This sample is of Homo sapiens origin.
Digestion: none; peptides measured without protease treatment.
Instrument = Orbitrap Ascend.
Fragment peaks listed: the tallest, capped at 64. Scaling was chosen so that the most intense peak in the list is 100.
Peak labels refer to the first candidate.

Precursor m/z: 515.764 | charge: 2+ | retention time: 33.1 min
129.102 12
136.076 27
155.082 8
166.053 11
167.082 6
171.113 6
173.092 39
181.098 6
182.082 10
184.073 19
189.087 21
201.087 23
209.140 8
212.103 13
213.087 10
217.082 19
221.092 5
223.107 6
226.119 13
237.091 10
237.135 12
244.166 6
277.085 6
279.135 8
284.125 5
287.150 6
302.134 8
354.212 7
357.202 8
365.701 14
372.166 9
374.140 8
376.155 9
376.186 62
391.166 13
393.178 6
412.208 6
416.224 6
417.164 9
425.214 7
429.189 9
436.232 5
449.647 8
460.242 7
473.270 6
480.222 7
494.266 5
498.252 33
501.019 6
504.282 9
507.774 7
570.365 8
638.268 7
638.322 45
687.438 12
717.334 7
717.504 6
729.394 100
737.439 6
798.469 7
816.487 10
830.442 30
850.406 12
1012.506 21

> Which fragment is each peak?
mz,ion
182.082,y1 +Y
279.135,y2 +P
376.186,y3 +P
504.282,y4 +K
729.394,y6 +PQ
830.442,y7 +T
201.087,b2 +AE
302.134,b3 +T
284.125,b3-H2O
416.224,b8-H2O^2
173.092,a2
226.119,int. PQ
354.212,int. PQK
136.076,imm Y

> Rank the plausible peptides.
AETPQKPPY [99%]